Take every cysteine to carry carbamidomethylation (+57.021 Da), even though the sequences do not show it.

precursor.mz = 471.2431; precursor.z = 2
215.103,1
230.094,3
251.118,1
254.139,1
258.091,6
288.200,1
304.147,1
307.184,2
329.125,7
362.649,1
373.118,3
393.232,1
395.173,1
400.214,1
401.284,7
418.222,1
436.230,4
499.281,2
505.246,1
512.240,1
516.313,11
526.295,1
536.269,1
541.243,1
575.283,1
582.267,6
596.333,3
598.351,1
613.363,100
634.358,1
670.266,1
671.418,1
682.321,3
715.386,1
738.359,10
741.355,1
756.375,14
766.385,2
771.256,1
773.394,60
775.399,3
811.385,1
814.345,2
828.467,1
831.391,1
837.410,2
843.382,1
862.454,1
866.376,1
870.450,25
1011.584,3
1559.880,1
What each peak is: int. PC-28 (230.094); int. PC (258.091); y2 (288.200); y5^2+ (307.184); b3 (329.125); int. CPD (373.118); y3 (401.284); y4-17 (499.281); y4 (516.313); y5-17 (596.333); y5 (613.363); y6-17 (756.375); y6 (773.394); y7 (870.450)
Leading candidate: APCPDIIR, near certain
Molecular formula: C40H68N12O12S
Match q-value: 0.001
Termini: one end was not made by the enzyme
Stretches of unproven order: I7-R8

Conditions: Cleavage enzyme: trypsin. Measurements were performed with timsTOF Pro as the instrument.